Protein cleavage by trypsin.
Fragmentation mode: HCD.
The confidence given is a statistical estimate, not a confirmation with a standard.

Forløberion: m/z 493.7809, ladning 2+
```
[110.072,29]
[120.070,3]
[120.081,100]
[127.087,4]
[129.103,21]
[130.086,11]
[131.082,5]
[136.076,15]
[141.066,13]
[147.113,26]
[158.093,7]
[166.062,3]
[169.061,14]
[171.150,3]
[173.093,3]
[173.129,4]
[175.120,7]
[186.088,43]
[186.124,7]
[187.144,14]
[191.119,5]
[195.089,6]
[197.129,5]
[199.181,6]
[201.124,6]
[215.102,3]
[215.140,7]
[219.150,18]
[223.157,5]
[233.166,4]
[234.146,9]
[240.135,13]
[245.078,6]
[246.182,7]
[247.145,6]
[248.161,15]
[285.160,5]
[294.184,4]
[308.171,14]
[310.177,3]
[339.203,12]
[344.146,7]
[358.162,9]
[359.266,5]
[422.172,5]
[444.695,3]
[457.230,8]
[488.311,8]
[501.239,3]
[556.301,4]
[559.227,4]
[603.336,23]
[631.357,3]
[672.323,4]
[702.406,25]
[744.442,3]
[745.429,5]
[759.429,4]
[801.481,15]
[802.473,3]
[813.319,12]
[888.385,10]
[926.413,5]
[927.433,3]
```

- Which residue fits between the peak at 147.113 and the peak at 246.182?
  It works out to 99.069, which fits valine (V) (residue mass 99.068).

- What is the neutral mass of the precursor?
  Mass (neutral) 985.547 Da, computed as (m/z − 1.00728) × 2.

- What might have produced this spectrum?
  ANVVDELVK
How sure: very high

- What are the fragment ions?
  y1-H2O (129.10), y1-NH3 (130.09), y1 (147.11), a2 (158.09), b2-NH3 (169.06), b2 (186.09), y2 (246.18), b3 (285.16), int(VDE) (344.15), int(DEL) (358.16), y3 (359.27), int(VDEL) (457.23), y4 (488.31), y5 (603.34), y6 (702.41), y7 (801.48)

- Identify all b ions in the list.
  b2 and b3.

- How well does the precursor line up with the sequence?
  Expected m/z 493.7795; deviation +2.9 ppm.

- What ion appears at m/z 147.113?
  Ion: y1. m/z: 147.113. Corresponds to the last residue (K), charge 1+.

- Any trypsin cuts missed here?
  There are none.